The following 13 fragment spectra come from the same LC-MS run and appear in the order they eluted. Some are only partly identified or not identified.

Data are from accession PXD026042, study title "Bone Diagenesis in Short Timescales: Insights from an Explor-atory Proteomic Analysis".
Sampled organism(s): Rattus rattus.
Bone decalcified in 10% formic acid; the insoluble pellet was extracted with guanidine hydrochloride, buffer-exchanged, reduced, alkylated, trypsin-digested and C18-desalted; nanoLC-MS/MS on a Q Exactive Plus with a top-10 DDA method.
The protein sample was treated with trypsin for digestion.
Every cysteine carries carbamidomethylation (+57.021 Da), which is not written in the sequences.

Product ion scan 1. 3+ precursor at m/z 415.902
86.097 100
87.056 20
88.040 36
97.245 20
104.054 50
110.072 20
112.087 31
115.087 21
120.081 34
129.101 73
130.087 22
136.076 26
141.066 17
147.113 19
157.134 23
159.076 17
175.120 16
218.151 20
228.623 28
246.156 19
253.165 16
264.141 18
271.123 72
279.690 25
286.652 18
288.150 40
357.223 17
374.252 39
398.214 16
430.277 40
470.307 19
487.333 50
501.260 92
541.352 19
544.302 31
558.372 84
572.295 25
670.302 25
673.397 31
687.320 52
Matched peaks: 147.113 is y1; 218.151 is y2; 374.252 is y3; 487.333 is y4; 558.372 is y5; 279.690 is y5 2+; 673.397 is y6; 288.150 is b2; 501.260 is b4; 572.295 is b5; 286.652 is b5 2+; 687.320 is b6; 129.101 is y1-H2O; 130.087 is y1-NH3; 357.223 is y3-NH3; 470.307 is y4-NH3; 541.352 is y5-NH3; 271.123 is b2-NH3; 670.302 is b6-NH3; 544.302 is a5; 86.097 is immonium L/I; 87.056 is immonium N; 88.040 is immonium D; 104.054 is immonium M; 112.087 is immonium R-NH3
Suggested sequence: MRVNADALRAK at M+1
Confidence: very high
Modified residues: none
Bonds covered: 8 of 10
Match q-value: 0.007

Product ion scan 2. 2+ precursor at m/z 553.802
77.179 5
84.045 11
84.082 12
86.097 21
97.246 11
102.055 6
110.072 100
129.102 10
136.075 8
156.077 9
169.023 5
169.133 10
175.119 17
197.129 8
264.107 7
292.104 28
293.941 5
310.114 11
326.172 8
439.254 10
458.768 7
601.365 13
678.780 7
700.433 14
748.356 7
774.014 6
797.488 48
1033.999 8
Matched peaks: 175.119 is y1; 601.365 is y5; 700.433 is y6; 797.488 is y7; 310.114 is b3; 748.356 is b7; 458.768 is y8-H2O 2+; 292.104 is b3-H2O; 169.133 is internal PV-CO; 197.129 is internal PV; 326.172 is internal PVE; 439.254 is internal PVEL; 84.045 is immonium E-H2O; 86.097 is immonium L/I; 102.055 is immonium E; 110.072 is immonium H
Suggested sequence: GDHPVELLAR
Confidence: very high
Modified residues: none
Bonds covered: 5 of 9
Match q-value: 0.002

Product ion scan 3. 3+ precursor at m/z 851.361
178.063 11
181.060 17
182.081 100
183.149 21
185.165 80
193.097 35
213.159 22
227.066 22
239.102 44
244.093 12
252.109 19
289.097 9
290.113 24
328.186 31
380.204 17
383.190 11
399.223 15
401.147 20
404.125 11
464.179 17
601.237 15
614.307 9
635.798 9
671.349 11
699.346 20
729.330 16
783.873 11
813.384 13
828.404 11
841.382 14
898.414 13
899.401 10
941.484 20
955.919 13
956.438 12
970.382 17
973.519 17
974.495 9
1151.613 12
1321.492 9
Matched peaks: 182.081 is y1; 239.102 is y2; 213.159 is b2; 328.186 is b3; 399.223 is b4; 699.346 is b6; 813.384 is b7; 941.484 is b8; 1151.613 is b10; 783.873 is b14 2+; 841.382 is b15 2+; 898.414 is b16 2+; 955.919 is b17 2+; 464.179 is y4-H2O; 185.165 is a2; 671.349 is a6; 244.093 is internal DQ; 252.109 is internal HN; 289.097 is internal CQ; 380.204 is internal HNK; 383.190 is internal PIGD; 404.125 is internal DCQ
Suggested sequence: IVDAYHNKPIGDQDDNDCQDGY
Confidence: very high
Modified residues: only the fixed ones
Bonds covered: 13 of 21
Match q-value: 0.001

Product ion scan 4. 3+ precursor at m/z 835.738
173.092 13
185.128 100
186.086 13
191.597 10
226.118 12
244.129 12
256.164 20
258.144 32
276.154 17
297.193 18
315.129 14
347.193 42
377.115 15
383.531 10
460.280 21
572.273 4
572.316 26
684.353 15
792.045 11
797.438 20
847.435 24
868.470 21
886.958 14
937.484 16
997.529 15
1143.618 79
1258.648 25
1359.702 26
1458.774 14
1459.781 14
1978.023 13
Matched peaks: 276.154 is y2; 347.193 is y3; 460.280 is y4; 847.435 is y7; 1143.618 is y10; 572.316 is y10 2+; 1258.648 is y11; 1359.702 is y12; 1458.774 is y13; 886.958 is y16 2+; 937.484 is y17 2+; 185.128 is b2; 256.164 is b3; 258.144 is y2-H2O; 173.092 is internal AT; 186.086 is internal GQ; 226.118 is internal AAT-H2O; 244.129 is internal AAT; 297.193 is internal PAK; 315.129 is internal GQE; 377.115 is internal TDC; 684.353 is internal PAKCNL; 1459.781 is y13 isotope
Suggested sequence: IAATDCTGQEVTDPAKCNLLAEK
Confidence: very high
Modified residues: only the fixed ones
Bonds covered: 12 of 22
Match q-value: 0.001

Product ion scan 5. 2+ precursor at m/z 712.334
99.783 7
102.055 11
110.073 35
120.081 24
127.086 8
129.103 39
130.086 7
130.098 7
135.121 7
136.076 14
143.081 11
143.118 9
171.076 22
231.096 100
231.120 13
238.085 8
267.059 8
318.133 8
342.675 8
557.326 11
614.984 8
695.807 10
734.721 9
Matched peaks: 231.096 is y2; 318.133 is y3; 557.326 is b5; 102.055 is immonium E; 120.081 is immonium F
Suggested sequence: KILSDFEDSASPD
Confidence: moderate

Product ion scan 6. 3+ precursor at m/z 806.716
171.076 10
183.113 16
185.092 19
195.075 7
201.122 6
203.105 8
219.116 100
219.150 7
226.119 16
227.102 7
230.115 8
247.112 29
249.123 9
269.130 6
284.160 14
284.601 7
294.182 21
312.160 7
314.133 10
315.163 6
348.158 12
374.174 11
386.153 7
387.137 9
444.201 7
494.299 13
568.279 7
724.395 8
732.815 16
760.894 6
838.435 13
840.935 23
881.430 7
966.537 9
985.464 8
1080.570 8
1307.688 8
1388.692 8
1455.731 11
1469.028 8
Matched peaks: 294.182 is y2; 494.299 is y4; 724.395 is y6; 838.435 is y7; 966.537 is y8; 1080.570 is y9; 1307.688 is y11; 840.935 is y14 2+; 985.464 is y16 2+; 247.112 is b2; 348.158 is b3; 183.113 is b2-CH4SO; 284.160 is b3-CH4SO; 219.116 is a2; 185.092 is internal TT-H2O; 201.122 is internal VT; 203.105 is internal TT; 227.102 is internal PQ[+0.9840]; 374.174 is internal PQ[+0.9840]F; 387.137 is internal ECP
Suggested sequence: M[+15.9949]VTTECPQ[+0.9840]FVQNKNTESLFK
Confidence: low
Next best: M[+15.9949]VTTECPQFVQ[+0.9840]NKNTESLFK [very low]
These differ only in where the modification sits.

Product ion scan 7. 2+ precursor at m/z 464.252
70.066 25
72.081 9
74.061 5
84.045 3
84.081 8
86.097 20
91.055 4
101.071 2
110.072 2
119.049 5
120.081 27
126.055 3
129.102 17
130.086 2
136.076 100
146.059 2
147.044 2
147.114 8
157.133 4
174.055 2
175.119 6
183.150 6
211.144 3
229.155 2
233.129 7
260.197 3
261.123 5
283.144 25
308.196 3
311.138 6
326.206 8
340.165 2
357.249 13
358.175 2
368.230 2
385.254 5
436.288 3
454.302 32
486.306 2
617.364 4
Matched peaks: 147.114 is y1; 260.197 is y2; 357.249 is y3; 454.302 is y4; 617.364 is y5; 311.138 is b2; 129.102 is y1-H2O; 130.086 is y1-NH3; 283.144 is a2; 183.150 is internal PL-CO; 211.144 is internal PL; 233.129 is internal YP-CO; 261.123 is internal YP; 308.196 is internal PPL; 358.175 is internal YPP; 70.066 is immonium P; 84.081 is immonium K-NH3; 86.097 is immonium L/I; 120.081 is immonium F; 136.076 is immonium Y
Suggested sequence: YFYPPLK
Confidence: very high
Modified residues: none
Bonds covered: 5 of 6
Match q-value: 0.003

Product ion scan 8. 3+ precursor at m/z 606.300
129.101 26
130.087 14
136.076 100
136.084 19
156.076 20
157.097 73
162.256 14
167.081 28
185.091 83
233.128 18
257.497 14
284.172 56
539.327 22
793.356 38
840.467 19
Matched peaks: 284.172 is y2; 539.327 is y5; 840.467 is y8; 185.091 is b2; 793.356 is b7; 129.101 is y1-H2O; 130.087 is y1-NH3; 167.081 is b2-H2O; 157.097 is a2; 136.076 is immonium Y
Suggested sequence: SPYPSFNPSSDVAALHK
Confidence: high
Modified residues: none
Bonds covered: 5 of 16
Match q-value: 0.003

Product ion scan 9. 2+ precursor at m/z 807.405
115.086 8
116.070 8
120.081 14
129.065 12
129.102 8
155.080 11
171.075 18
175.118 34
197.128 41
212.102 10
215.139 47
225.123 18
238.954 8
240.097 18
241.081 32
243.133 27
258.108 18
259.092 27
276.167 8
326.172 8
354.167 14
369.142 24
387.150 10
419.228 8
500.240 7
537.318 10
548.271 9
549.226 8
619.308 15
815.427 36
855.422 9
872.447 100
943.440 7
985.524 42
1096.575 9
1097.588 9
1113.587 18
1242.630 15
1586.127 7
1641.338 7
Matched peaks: 175.118 is y1; 276.167 is y2; 419.228 is y3; 548.271 is y4; 619.308 is y5; 815.427 is y7; 872.447 is y8; 985.524 is y9; 1113.587 is y10; 1242.630 is y11; 243.133 is b2; 855.422 is y8-NH3; 1096.575 is y10-NH3; 225.123 is b2-H2O; 354.167 is b3-H2O; 215.139 is a2; 155.080 is internal GP; 197.128 is internal PV; 240.097 is internal EQ-H2O; 241.081 is internal EE-H2O; 258.108 is internal EQ; 259.092 is internal EE; 369.142 is internal EEQ-H2O; 387.150 is internal EEQ; 1097.588 is y10-NH3 isotope
Suggested sequence: ELEEQLGPVAEE[+14.0157]TR
Confidence: high
Next best: ELEEQLGPVAE[+14.0157]ETR [very low]
These differ only in where the modification sits.
Modified residues: methylation on E12
Bonds covered: 11 of 13
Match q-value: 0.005

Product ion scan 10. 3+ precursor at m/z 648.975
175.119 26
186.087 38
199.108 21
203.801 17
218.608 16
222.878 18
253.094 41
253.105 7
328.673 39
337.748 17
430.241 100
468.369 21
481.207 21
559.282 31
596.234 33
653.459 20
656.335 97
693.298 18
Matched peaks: 175.119 is y1; 430.241 is y4; 559.282 is y5; 656.335 is y6; 328.673 is y6 2+; 186.087 is b2; 199.108 is internal TP; 253.094 is internal DH; 481.207 is internal IDHD
Suggested sequence: GQFIDHDLDFTPESPAR
Confidence: high
Modified residues: none
Bonds covered: 5 of 16
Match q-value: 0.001

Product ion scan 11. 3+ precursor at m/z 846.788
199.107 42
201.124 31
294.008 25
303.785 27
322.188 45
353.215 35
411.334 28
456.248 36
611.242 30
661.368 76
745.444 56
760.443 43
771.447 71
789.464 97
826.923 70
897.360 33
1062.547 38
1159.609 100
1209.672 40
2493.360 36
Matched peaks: 322.188 is y2; 661.368 is y5; 760.443 is y6; 1062.547 is y9; 1159.609 is y10; 826.923 is y15 2+; 789.464 is b7; 771.447 is b7-H2O; 199.107 is internal TP; 201.124 is internal LS
Suggested sequence: FRLLSATPPPGQNPTSNVPLEFR
Confidence: high
Modified residues: none
Bonds covered: 7 of 22
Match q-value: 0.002

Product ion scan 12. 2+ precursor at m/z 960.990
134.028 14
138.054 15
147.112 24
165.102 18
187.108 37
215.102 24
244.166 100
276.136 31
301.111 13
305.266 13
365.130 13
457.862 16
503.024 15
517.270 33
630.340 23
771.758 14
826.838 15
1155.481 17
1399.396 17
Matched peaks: 147.112 is y1; 244.166 is y2; 517.270 is y5; 630.340 is y6; 215.102 is b2; 187.108 is a2; 276.136 is internal FQ; 301.111 is internal QGD
Suggested sequence: DVFQGDIQQFLITGDPK
Confidence: high
Modified residues: none
Bonds covered: 5 of 16
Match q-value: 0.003

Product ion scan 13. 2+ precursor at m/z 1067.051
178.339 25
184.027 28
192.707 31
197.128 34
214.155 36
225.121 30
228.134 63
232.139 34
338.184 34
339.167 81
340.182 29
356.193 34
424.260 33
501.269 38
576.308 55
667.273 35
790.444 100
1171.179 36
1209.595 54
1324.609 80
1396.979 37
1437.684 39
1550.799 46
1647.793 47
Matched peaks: 232.139 is y2; 576.308 is y6; 790.444 is y8; 1209.595 is y11; 1324.609 is y12; 1437.684 is y13; 1550.799 is y14; 356.193 is b3; 501.269 is y5-H2O; 1647.793 is y15-NH3; 225.121 is b2-NH3; 338.184 is b3-H2O; 339.167 is b3-NH3; 214.155 is a2; 228.134 is internal LN
Suggested sequence: QLNLNLLDNW[+3.9949]DTLGSTVGR
Confidence: low